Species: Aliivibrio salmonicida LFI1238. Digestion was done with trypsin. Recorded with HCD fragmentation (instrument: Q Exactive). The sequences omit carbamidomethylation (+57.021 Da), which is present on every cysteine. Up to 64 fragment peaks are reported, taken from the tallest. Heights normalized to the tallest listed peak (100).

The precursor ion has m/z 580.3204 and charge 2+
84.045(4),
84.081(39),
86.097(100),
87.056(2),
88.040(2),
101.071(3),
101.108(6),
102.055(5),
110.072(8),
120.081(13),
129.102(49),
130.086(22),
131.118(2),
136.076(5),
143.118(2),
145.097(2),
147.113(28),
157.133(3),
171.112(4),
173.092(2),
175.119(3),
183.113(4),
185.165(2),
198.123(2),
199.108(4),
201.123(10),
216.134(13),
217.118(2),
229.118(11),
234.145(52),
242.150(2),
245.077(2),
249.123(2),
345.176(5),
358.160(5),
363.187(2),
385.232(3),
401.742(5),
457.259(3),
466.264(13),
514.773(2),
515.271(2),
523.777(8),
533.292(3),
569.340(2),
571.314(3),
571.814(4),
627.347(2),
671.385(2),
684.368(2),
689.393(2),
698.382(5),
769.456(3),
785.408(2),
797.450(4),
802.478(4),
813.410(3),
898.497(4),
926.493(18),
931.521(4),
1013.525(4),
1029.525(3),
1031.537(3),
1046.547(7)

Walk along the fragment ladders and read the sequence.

The precursor has m/z 580.3204 and charge 2+, which gives a neutral mass of 1158.626 Da.

y ladder as read from the C-terminus, with water plus a proton (19.018) as the base:
y1 147.113: +128.095 = K
y2 234.145: +87.032 = S
y3 363.187: +129.042 = E
y5 533.292: +170.105 = a mass that would fit A + V, or G + L/I
y6 689.393: +156.101 = R
y7 802.478: +113.085 = L/I
y8 931.521: +129.043 = E
y9 1046.547: +115.026 = D
The gap from the last y ion to the whole peptide (MH+) is 113.09, which corresponds to L/I

b series from the N-terminal end, starting value H+ (1.007):
b2 229.118: +228.111 = a mass that would fit D + L/I, or E + V, or M + P
b3 358.160: +129.042 = E
b5 627.347: +269.187 = a mass that would fit L/I + R
b6 684.368: +57.021 = G
b7 797.450: +113.082 = L/I
b8 926.493: +129.043 = E
b9 1013.525: +87.032 = S
Remainder from the last b ion to MH+ minus water: 128.10 = K

IDELRGLESK matches; calculated mass 1158.624 Da. The masses do not tell L from I, so that choice is not read from the ladders.

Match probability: 0.99
Labelled peaks: 147.11 y1, 234.15 y2, 363.19 y3, 533.29 y5, 689.39 y6, 802.48 y7, 401.74 y7 2+, 931.52 y8, 466.26 y8 2+, 1046.55 y9, 523.78 y9 2+, 229.12 b2, 358.16 b3, 627.35 b5, 684.37 b6, 797.45 b7, 926.49 b8, 1013.53 b9, 129.10 y1-H2O, 130.09 y1-NH3, 216.13 y2-H2O, 217.12 y2-NH3, 345.18 y3-H2O, 671.39 y6-H2O, 457.26 y8-H2O 2+, 1029.53 y9-NH3, 514.77 y9-H2O 2+, 201.12 a2, 769.46 a7, 898.50 a8, 571.31 precursor-H2O 2+, 143.12 int GL-CO, 171.11 int GL, 245.08 int DE, 84.05 imm. E-H2O, 84.08 imm. K-NH3, 86.10 imm. L/I, 88.04 imm. D, 101.11 imm. K, 102.06 imm. E, 515.27 y9-H2O 2+ isotope, 571.81 precursor-H2O 2+ isotope